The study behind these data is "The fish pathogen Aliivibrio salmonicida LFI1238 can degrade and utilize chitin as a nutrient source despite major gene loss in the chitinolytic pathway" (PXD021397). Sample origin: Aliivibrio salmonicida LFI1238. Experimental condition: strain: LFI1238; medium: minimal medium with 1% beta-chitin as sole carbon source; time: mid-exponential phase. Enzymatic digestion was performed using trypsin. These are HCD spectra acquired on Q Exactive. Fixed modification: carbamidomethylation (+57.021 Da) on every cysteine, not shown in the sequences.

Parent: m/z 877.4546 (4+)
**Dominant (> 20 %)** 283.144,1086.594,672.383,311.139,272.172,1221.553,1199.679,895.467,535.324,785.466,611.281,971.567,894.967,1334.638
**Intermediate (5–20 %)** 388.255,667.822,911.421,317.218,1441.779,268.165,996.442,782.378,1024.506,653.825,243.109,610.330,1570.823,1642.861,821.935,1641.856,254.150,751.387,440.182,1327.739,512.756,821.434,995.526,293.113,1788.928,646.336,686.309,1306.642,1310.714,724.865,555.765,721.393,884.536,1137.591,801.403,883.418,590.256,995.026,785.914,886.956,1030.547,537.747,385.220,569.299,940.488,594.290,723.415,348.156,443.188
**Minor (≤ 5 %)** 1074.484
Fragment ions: 317.22 [y(3)+ +GLK], 388.26 [y(4)+ +A], 535.32 [y(5)+ +F], 268.17 [y(5)++], 672.38 [y(6)+ +H], 785.47 [y(7)+ +I], 884.54 [y(8)+ +V], 971.57 [y(9)+ +S], 1086.59 [y(10)+ +D], 1199.68 [y(11)+ +I], 1327.74 [y(12)+ +Q], 1441.78 [y(13)+ +N], 721.39 [y(13)++], 1570.82 [y(14)+ +E], 785.91 [y(14)++], 1641.86 [y(15)+ +A], 821.43 [y(15)++], 1788.93 [y(16)+ +F], 894.97 [y(16)++], 995.03 [y(18)++ +TV], 1030.55 [y(19)++ +A], 311.14 [b(2)+ +FY], 440.18 [b(3)+ +E], 996.44 [b(8)+], 1221.55 [b(10)+ +PQ], 611.28 [b(10)++], 1334.64 [b(11)+ +I], 667.82 [b(11)++], 1310.71 [y(12)-NH3+], 801.40 [b(14)-H2O++], 1024.51 [b(18)-H2O++], 283.14 [a(2)+], 1306.64 [a(11)+], 243.11 [int NQ], 293.11 [int YE], 348.16 [int FAE], 385.22 [int DIR], 443.19 [int AENQ], 821.94 [y(15)++ iso1], 895.47 [y(16)++ iso1], 995.53 [y(18)++ iso1], 1642.86 [y(15)+ iso1]
Sequence: FYEGDIRDPQILATVFAENQIDSVIHFAGLK
Match probability: 0.99
Modifications: none
Bond coverage: 21 of 30
From protein: UDP-glucose 4-epimerase (gne, B6EHF4)
Taxon: Aliivibrio salmonicida
Stretches of unproven order: F1-Y2, G4-D8, P9-Q10, T14-V15, G29-K31